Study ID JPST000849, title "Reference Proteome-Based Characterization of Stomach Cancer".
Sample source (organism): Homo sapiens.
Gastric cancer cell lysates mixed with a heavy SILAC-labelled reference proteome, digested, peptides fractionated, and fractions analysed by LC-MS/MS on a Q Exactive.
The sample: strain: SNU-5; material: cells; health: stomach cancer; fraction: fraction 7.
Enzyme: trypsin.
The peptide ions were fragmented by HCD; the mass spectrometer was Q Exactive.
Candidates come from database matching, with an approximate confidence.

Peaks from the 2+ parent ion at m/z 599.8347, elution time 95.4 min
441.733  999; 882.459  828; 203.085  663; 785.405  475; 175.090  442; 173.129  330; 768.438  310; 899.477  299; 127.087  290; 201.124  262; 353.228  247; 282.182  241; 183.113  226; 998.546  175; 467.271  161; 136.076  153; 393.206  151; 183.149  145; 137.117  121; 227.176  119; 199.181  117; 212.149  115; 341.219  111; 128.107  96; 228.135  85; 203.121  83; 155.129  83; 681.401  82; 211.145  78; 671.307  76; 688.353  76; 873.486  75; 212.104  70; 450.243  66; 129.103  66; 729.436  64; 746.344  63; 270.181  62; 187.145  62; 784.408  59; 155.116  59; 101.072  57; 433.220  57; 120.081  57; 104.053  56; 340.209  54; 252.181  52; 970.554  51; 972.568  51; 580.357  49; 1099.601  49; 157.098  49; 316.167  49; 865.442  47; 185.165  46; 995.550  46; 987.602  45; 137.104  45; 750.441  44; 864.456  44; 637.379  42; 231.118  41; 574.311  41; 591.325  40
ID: VTVMSTINPTK[+8.0142]
Match probability: 0.99
Mods: a heavy SILAC label on K11 | Chemical formula: C45[13C]6H91N11[15N]2O17S | Calculated mass: 1197.6519 Da | Intensity explained: 52% | Bond coverage: 9 of 10 | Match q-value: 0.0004 | Taxon: Homo sapiens | Stretches of unproven order: P9-T10
Matched peaks: 441.73 is y8-NH3^2, 882.46 is y8-NH3, 173.13 is a2, 768.44 is y7, 899.48 is y8, 201.12 is b2, 353.23 is y3, 282.18 is b3-H2O, 183.11 is b2-H2O, 998.55 is y9, 467.27 is y4, 137.12 is y1-H2O, 228.14 is internal IN, 203.12 is internal VM-CO, 155.13 is y1, 681.40 is y6, 212.10 is internal NP, 450.24 is y8^2, 104.05 is immonium M, 580.36 is y5, 1099.60 is y10, 231.12 is internal VM, 591.33 is precursor-NH3^2